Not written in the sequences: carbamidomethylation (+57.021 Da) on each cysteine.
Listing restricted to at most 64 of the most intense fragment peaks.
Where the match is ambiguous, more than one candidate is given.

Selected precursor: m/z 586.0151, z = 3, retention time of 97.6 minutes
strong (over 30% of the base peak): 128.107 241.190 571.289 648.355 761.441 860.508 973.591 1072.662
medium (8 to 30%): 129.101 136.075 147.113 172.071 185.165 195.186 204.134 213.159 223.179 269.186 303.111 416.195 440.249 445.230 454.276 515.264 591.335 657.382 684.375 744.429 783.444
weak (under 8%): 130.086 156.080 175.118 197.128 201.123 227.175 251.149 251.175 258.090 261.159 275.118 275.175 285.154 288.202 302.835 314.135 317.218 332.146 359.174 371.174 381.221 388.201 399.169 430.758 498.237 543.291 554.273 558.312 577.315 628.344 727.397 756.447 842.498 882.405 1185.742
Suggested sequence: (ac)-LLGNMIVIVLGHHLGK
Est. probability: 80%
Precursor neutral mass: 1755.023 Da
Assigned peaks: a1 = 128.11 | y1-H2O = 129.10 | y1-NH3 = 130.09 | y1 = 147.11 | internal GN = 172.07 | internal IV-CO = 185.17 | y2 = 204.13 | internal IV = 213.16 | a2 = 241.19 | internal HL = 251.15 | b2-H2O = 251.18 | b2 = 269.19 | internal LGN = 285.15 | internal GNM = 303.11 | y3 = 317.22 | internal GHH = 332.15 | internal NMI = 359.17 | y7++ = 381.22 | internal LGNM = 416.20 | y8++ = 430.76 | b4 = 440.25 | internal LGHH = 445.23 | y4 = 454.28 | a5 = 543.29 | b5 = 571.29 | y5 = 591.34 | y6 = 648.36 | b6 = 684.38 | y14++ = 744.43 | y7 = 761.44 | b7 = 783.44 | y8 = 860.51 | y9 = 973.59 | y10 = 1072.66 | y11 = 1185.74

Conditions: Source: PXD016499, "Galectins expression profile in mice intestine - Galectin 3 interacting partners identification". Species sampled: Mus musculus. Recorded for this sample: strain: C57BL/6; material: jejunum enterocytes. The proteins underwent trypsin digestion. Precursors were fragmented using HCD.